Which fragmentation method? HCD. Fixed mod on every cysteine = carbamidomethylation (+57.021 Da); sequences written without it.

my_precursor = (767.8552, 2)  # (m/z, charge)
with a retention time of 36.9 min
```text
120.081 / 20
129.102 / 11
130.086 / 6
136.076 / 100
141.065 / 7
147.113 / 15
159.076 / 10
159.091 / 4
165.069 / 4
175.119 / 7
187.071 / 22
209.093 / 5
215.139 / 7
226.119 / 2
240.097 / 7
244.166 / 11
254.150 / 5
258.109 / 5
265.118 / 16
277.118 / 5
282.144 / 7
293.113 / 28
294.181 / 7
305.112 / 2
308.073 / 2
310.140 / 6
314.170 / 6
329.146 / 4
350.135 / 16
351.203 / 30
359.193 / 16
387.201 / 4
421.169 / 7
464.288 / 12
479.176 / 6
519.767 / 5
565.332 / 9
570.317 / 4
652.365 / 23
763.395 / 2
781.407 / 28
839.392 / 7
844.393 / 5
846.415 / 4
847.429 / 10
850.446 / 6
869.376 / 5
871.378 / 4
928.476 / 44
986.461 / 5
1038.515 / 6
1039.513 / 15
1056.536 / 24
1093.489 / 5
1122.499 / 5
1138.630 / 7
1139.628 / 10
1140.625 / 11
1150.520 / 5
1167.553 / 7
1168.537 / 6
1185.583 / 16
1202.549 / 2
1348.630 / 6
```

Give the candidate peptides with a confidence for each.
{"GEYEQFESTIGFK": "very strong"}

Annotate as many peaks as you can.
| m/z | ion |
|---|---|
| 147.113 | y1 |
| 294.181 | y2 |
| 351.203 | y3 |
| 464.288 | y4 |
| 565.332 | y5 |
| 652.365 | y6 |
| 781.407 | y7 |
| 928.476 | y8 |
| 1056.536 | y9 |
| 1185.583 | y10 |
| 1348.630 | y11 |
| 187.071 | b2 |
| 350.135 | b3 |
| 479.176 | b4 |
| 129.102 | y1-H2O |
| 130.086 | y1-NH3 |
| 763.395 | y7-H2O |
| 1039.513 | y9-NH3 |
| 519.767 | y9-H2O^2 |
| 159.076 | a2 |
| 215.139 | internal-TI |
| 240.097 | internal-EQ-H2O |
| 258.109 | internal-EQ |
| 265.118 | internal-EY-CO |
| 277.118 | internal-FE |
| 293.113 | internal-EY |
| 359.193 | internal-STIG |
| 421.169 | internal-YEQ |
| 120.081 | imm. F |
| 136.076 | imm. Y |

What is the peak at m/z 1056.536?
The signal at m/z 1056.536 is annotated y9: the last 9 residues (QFESTIGFK), charge 1+.

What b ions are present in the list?
b2, b3 and b4.

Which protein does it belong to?
Band 4.1-like protein 1 (EPB41L1, Q9H4G0), residues 341 to 353.